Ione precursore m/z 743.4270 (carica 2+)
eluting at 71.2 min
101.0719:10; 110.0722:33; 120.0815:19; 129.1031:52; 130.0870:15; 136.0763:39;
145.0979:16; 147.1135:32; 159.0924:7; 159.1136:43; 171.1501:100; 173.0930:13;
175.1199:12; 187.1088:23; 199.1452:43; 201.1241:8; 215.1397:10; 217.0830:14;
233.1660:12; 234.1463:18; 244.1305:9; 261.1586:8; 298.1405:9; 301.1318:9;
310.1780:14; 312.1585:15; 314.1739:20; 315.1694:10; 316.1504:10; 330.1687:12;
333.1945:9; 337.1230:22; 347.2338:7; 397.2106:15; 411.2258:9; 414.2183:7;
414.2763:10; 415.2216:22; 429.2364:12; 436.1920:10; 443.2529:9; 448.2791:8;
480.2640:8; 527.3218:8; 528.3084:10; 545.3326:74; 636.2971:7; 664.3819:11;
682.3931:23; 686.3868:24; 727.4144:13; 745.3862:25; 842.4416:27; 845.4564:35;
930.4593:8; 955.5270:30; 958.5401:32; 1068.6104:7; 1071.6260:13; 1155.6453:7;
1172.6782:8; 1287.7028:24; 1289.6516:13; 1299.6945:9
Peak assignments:
a2 171.1501
y5 545.3326
y1-H2O 129.1031
b2 199.1452
imm(Y) 136.0763
y7 845.4564
imm(H) 110.0722
y1 147.1135
y8 958.5401
y11 1287.7028
y6 682.3931
b4 415.2216
b3 314.1739
y2 234.1463
y1-NH3 130.0870
int. DTL-H2O 312.1585
b4-H2O 397.2106
int. DT 217.0830
y9 1071.6260
int. DTL 330.1687
int. VDTL 429.2364
y6-H2O 664.3819
int. VDT 316.1504
b5 528.3084
int. TL 215.1397
int. YH 301.1318
int. VDT-H2O 298.1405
int. DTLI 443.2529
y5-H2O 527.3218
y10 1172.6782
y4 448.2791
int. LS 201.1241
y3 347.2338
y10-NH3 1155.6453
int. IYH 414.2183
Assignment: VVDTLIYHPTLSK
Assignment confidence: strong, 90%
Formula: C69H112N16O20
Intensity explained: 64%
Bonds covered: 11 of 12
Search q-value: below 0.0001
From protein: Pex11p (PEX11, A0A1D8PQD7)
Protein's organism: Candida albicans
Measured neutral mass: 1484.839 Da
Order not fixed by the main ion series: none
Probably mixed in: SVGSSIIDANQGPIK [z=2] - b2 187.1088, b3 244.1305, y4 414.2763, y7 727.4144, y8 842.4416, y9 955.5270, y10 1068.6104, y13 1299.6945

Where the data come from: Sample origin: Candida albicans. The peptides come from proteins digested with trypsin. Fragmentation by HCD; spectra measured on LTQ Orbitrap Elite.